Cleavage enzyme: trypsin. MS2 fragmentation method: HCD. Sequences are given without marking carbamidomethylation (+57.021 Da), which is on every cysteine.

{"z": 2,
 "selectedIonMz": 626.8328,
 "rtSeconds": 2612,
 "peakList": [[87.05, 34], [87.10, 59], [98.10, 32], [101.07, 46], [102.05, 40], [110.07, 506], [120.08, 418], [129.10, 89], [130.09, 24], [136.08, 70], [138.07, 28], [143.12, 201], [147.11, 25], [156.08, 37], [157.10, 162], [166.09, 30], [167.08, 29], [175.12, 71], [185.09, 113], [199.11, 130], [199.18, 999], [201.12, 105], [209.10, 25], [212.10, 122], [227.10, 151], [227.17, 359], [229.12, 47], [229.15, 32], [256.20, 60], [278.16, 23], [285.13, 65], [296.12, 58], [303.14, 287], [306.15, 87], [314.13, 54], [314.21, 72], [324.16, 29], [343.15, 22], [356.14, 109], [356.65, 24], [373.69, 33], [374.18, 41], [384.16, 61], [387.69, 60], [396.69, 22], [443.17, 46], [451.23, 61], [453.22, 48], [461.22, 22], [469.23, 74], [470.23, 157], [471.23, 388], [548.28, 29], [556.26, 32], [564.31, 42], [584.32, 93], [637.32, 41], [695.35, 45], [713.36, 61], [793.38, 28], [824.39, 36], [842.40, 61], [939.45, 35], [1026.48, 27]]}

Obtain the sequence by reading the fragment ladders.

The precursor at m/z 626.8328, charge 2+, has a neutral mass of 1251.651 Da.

y series, reading in from the C-terminus, initial value water plus a proton (19.018):
y1 166.09: +147.07 = F
y2 303.14: +137.05 = H
y3 374.18: +71.04 = A
y4 471.23: +97.05 = P
y5 584.32: +113.09 = L/I
y6 713.36: +129.04 = E
y7 842.40: +129.04 = E
y8 939.45: +97.05 = P
y9 1026.48: +87.03 = S
Beyond the last y ion, up to the whole peptide (MH+): 226.18 = a mass that would fit L/I + L/I

b ions: N-terminus first, starting mass one proton (1.007):
b2 227.17: +226.16 = a mass that would fit L/I + L/I
b3 314.21: +87.04 = S

The steps fix <226.16>SPEELPAHF, where a mass stands for residues that they leave open. L stands for leucine or isoleucine, which have the same mass.

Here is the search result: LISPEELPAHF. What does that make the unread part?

226.16: LI, 226.168 by calculation
Whole peptide: calculated 1251.650 Da, measured 1251.651.

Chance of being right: 0.99
What each peak is:
166.09  y1
303.14  y2
374.18  y3
471.23  y4
584.32  y5
713.36  y6
842.40  y7
939.45  y8
470.23  y8++
1026.48  y9
227.17  b2
314.21  b3
285.13  y2-H2O
453.22  y4-H2O
695.35  y6-H2O
824.39  y7-H2O
461.22  y8-H2O++
199.18  a2
157.10  internal SP-CO
167.08  internal SP-H2O
185.09  internal SP
199.11  internal PE-CO
201.12  internal IS
209.10  internal AH
227.10  internal PE
296.12  internal SPE-H2O
306.15  internal PAH
314.13  internal SPE
356.14  internal PEE
443.17  internal SPEE
469.23  internal PEEL
637.32  internal PEELPA
102.05  imm E
110.07  imm H
120.08  imm F